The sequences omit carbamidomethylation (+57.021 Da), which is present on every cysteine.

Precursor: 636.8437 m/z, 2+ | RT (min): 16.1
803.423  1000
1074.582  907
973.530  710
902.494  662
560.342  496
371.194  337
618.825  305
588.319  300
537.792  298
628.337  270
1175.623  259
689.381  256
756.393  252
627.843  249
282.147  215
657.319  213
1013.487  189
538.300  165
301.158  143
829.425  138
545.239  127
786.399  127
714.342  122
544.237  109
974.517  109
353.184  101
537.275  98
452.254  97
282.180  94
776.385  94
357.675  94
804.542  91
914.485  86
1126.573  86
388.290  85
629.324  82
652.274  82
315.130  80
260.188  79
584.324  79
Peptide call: PTTAVNEGDKLK
Posterior probability: 99%
Elemental formula: C54H93N15O20
Monoisotopic mass: 1271.6721 Da
Error: +0.6 ppm
Intensity explained: 69%
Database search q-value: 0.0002
Peak identities: 388.29 [y3], 560.34 [y5], 689.38 [y6], 803.42 [y7], 902.49 [y8], 973.53 [y9], 1074.58 [y10], 537.79 [y10++], 1175.62 [y11], 588.32 [y11++], 371.19 [b4], 1013.49 [b10], 1126.57 [b11], 786.40 [y7-NH3], 282.15 [b3-H2O], 353.18 [b4-H2O], 452.25 [b5-H2O], 627.84 [parent-H2O++]

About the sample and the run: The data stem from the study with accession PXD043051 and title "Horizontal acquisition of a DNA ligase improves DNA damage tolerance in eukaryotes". Sample species: Adineta vaga. The sample: material: whole animal soluble protein extract. The peptides result from digestion with trypsin. The mass spectrometer was timsTOF Pro.